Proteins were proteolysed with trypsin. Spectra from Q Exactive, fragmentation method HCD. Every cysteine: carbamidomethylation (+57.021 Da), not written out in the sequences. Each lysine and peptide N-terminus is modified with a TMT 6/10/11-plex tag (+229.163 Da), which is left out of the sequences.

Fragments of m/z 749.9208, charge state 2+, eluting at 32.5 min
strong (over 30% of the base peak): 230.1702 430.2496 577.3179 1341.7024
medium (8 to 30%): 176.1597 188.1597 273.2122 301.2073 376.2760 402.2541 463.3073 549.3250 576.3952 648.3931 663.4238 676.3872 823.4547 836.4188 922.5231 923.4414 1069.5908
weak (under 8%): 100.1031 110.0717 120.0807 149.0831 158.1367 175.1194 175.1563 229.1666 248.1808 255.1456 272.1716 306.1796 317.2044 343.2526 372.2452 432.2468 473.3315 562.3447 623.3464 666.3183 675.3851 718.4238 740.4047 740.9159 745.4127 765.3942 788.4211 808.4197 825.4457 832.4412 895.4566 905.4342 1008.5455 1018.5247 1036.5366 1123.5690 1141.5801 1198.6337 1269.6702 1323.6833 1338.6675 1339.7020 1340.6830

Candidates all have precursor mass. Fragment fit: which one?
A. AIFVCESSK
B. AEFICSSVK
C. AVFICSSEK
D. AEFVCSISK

Answer: D
Matched b and y ions: 6 for A, 8 for B, 4 for C and 16 for D.

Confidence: 99%
Fragment assignments:
ion	m/z
F immonium	120.0807
cleaved tag	230.1702
a1	273.2122
b1	301.2073
y1	376.2760
a2	402.2541
b2	430.2496
y2	463.3073
a3	549.3250
y3	576.3952
b3	577.3179
a4	648.3931
y4	663.4238
b4	676.3872
precursor-H2O++	740.9159
a5	808.4197
y5	823.4547
b5	836.4188
a6	895.4566
b6-H2O	905.4342
y6	922.5231
b6	923.4414
a7	1008.5455
b7-H2O	1018.5247
b7	1036.5366
y7	1069.5908
b8	1123.5690
y8	1198.6337